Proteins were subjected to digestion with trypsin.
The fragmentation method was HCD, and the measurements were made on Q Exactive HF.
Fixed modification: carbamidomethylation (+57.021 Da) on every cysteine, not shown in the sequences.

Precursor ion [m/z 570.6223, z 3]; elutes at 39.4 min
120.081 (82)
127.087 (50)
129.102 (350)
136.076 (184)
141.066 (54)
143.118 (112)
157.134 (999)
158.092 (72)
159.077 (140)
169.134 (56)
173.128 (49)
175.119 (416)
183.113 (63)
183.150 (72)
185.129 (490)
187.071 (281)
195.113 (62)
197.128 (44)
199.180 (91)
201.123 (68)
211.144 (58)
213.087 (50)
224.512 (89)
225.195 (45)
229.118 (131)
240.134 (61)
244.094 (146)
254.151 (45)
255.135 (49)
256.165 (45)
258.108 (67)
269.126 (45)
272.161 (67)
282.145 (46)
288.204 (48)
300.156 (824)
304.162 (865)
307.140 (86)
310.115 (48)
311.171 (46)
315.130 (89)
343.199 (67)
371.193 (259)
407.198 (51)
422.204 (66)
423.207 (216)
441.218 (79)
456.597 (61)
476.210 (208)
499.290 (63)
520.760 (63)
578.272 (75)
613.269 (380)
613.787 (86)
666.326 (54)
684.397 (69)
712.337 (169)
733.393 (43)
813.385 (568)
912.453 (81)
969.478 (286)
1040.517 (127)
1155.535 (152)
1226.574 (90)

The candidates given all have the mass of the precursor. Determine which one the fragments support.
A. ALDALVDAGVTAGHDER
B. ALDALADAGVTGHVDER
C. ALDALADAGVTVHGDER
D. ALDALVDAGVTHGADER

Selected: C, ALDALADAGVTVHGDER. A count of matched b and y ions gives 9 for A, 16 for B, 19 for C and 7 for D.

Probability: 0.99
Labelled peaks: y1+ +R 175.119 | y2+ +E 304.162 | y4+ +GD 476.210 | y5+ +H 613.269 | y5++ 307.140 | y6+ +V 712.337 | y7+ +T 813.385 | y7++ 407.198 | y8+ +V 912.453 | y9+ +G 969.478 | y10+ +A 1040.517 | y10++ 520.760 | y11+ +D 1155.535 | y11++ 578.272 | y12+ +A 1226.574 | y12++ 613.787 | b2+ +AL 185.129 | b3+ +D 300.156 | b4+ +A 371.193 | y1-NH3+ 158.092 | b3-H2O+ 282.145 | a2+ 157.134 | a3+ 272.161 | a4+ 343.199 | DA-CO internal 159.077 | VT-CO internal 173.128 | VT-H2O internal 183.113 | DA internal 187.071 | VT internal 201.123 | LD internal 229.118 | DAG internal 244.094 | ALA internal 256.165 | ADA internal 258.108 | HGD internal 310.115 | ADAG internal 315.130